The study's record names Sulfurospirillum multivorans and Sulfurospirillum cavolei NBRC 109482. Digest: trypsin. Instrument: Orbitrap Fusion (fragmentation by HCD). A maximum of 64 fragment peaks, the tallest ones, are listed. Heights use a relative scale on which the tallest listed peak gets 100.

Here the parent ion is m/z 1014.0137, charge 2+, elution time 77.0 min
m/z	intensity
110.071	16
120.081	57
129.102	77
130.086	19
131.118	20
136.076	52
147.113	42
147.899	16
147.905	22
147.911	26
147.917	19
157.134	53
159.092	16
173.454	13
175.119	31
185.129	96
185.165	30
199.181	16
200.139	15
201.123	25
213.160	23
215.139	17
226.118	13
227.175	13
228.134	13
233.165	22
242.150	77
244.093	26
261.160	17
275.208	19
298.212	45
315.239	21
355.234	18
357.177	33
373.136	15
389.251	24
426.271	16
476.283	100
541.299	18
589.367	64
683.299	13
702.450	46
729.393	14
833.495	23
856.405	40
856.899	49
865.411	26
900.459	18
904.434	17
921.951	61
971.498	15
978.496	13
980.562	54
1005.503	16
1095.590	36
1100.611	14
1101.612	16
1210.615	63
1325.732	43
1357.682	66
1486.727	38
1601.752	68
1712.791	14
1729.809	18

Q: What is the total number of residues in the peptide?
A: 17 residues in total.

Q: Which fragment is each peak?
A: 147.11 = y(1) +K | 275.21 = y(2) +K | 389.25 = y(3) +N | 476.28 = y(4) +S | 589.37 = y(5) +L | 702.45 = y(6) +L | 833.50 = y(7) +M | 980.56 = y(8) +F | 1095.59 = y(9) +D | 1210.62 = y(10) +D | 1357.68 = y(11) +F | 1486.73 = y(12) +E | 1601.75 = y(13) +D | 1729.81 = y(14) +Q | 865.41 = y(14)^2 | 921.95 = y(15)^2 +L | 978.50 = y(16)^2 +L | 185.13 = b(2) +AL | 298.21 = b(3) +L | 426.27 = b(4) +Q | 541.30 = b(5) +D | 129.10 = y(1)-18 | 130.09 = y(1)-17 | 1712.79 = y(14)-17 | 856.41 = y(14)-18^2 | 856.90 = y(14)-17^2 | 157.13 = a(2) | 1005.50 = prec-17^2 | 199.18 = LL-28 internal | 201.12 = LS internal | 227.18 = LL internal | 242.15 = LQ internal | 244.09 = QD internal | 355.23 = LLQ internal | 357.18 = LQD internal | 373.14 = QDE internal | 120.08 = immonium F

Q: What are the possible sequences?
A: ALLQDEFDDFMLLSNKK
P(correct): 99%
Other candidates: none in contention

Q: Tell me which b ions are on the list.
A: b2, b3, b4 and b5.